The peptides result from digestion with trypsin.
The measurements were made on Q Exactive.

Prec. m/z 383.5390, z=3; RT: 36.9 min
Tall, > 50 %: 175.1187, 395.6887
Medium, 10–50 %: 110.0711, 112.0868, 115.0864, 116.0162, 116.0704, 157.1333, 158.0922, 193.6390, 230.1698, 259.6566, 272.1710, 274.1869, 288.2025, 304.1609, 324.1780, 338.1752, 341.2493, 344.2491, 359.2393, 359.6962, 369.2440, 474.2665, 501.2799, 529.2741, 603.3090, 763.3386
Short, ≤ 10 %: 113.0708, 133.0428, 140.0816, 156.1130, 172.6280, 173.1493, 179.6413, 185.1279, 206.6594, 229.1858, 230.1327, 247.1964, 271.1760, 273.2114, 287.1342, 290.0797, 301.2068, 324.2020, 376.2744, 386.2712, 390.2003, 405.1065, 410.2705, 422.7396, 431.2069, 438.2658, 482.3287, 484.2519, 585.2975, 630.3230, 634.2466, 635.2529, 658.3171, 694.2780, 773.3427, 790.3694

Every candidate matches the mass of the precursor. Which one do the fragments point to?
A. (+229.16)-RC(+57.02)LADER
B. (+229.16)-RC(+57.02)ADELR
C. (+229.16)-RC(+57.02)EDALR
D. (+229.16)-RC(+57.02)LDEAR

Choose C, (+229.16)-RC(+57.02)EDALR.

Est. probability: 99%
Fragment assignments: Imm-R-NH3 112.0868, Imm-C(cam) 133.0428, int(AL-CO) 157.1333, y1-NH3 158.0922, y1 175.1187, int(AL) 185.1279, b1++ 193.6390, whole tag 230.1698, y2-NH3 271.1760, y2 288.2025, int(C(+57.02)E) 290.0797, b3++ 338.1752, y3 359.2393, b1 386.2712, b4++ 395.6887, int(C(+57.02)ED) 405.1065, b5++ 431.2069, y4 474.2665, b2-NH3 529.2741, y5-H2O 585.2975, y5 603.3090, b3-NH3 658.3171, y6 763.3386, b4-NH3 773.3427, b4 790.3694